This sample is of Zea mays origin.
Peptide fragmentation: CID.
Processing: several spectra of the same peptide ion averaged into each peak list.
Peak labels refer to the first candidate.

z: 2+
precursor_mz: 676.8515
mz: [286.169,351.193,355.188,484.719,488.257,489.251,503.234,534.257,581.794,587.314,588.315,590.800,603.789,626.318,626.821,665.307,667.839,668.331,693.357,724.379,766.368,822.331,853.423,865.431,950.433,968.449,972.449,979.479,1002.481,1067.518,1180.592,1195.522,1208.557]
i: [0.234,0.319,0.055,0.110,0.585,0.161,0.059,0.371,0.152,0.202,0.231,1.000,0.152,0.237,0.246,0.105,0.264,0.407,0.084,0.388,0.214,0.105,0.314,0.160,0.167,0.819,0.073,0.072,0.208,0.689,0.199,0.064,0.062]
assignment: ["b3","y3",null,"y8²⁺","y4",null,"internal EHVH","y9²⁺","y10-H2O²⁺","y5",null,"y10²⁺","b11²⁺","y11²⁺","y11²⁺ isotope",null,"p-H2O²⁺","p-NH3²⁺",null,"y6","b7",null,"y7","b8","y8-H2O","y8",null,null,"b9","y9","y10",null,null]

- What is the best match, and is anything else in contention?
    TALVDEHVHGFK (confidence 99%)

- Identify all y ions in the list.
  y3, y4, y5, y6, y7, y8, y9, y10 and y11.

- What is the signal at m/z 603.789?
  The peak at m/z 603.789 is assigned to b11²⁺, which represents the first 11 residues (TALVDEHVHGF), charge 2+.

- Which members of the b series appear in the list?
  b3, b7, b8, b9 and b11.

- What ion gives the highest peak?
  What appears at m/z 590.800 is y10²⁺, namely the last 10 residues (LVDEHVHGFK), charge 2+.